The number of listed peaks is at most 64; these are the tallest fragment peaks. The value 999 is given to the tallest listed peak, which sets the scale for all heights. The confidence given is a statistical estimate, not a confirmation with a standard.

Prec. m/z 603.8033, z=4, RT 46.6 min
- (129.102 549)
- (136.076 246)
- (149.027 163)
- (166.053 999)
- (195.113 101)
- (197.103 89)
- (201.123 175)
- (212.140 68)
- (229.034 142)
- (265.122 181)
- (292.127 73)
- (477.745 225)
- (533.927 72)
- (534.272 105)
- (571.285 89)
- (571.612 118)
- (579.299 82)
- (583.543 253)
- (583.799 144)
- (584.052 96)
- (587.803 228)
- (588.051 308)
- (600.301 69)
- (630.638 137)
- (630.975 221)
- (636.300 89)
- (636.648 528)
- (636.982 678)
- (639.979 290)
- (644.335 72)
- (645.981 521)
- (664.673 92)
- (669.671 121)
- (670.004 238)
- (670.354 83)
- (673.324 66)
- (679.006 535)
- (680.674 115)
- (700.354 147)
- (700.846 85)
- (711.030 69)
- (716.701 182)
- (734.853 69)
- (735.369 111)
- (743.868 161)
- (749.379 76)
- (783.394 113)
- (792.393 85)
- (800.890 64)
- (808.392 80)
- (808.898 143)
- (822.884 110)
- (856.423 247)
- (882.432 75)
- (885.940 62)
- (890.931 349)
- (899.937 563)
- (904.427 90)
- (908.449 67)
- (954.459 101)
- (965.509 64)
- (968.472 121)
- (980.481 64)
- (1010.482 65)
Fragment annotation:
mz,ion
166.053,y1
265.122,y2
700.354,b11++
743.868,b12++
792.393,b13++
856.423,b14++
571.285,b14+++
899.937,b15++
600.301,b15+++
968.472,b16++
645.981,b16+++
679.006,b17+++
716.701,b18+++
201.123,y2-CH4SO
734.853,b12-H2O++
783.394,b13-H2O++
890.931,b15-H2O++
587.803,precursor-CH4SO++++
292.127,internal YQ
136.076,imm Y
588.051,precursor-CH4SO++++ M+1
Hits:
* KYQLSIHEREDSPQSHVLVM(+15.99), 0.90
Modified residues: oxidation on M20 | Molecular formula: C104H166N30O34S | Calculated monoisotopic mass: 2411.1903 Da | Precursor mass error: -2.6 ppm | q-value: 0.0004 | Protein match: Sodium/potassium-transporting ATPase subunit alpha-2 (ATP1A2, P50993) | Location: 485-504 | Protein's organism: Homo sapiens | Measured neutral mass: 2411.184 Da | Residues the ladder does not order: K1-D11

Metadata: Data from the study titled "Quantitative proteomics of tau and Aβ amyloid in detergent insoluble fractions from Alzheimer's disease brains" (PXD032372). The sample material stems from Homo sapiens. Sarkosyl-insoluble pellets from frontal cortex of Alzheimer's disease brains were analysed by quantitative proteomics to measure amyloid-beta and tau peptides and their modifications. All runs are from AD brains; there is no control group. The sample: material: frontal cortex; clinical group: Alzheimer's disease. Digestion: Lys-N. MS/MS on Orbitrap Eclipse, fragmentation by HCD.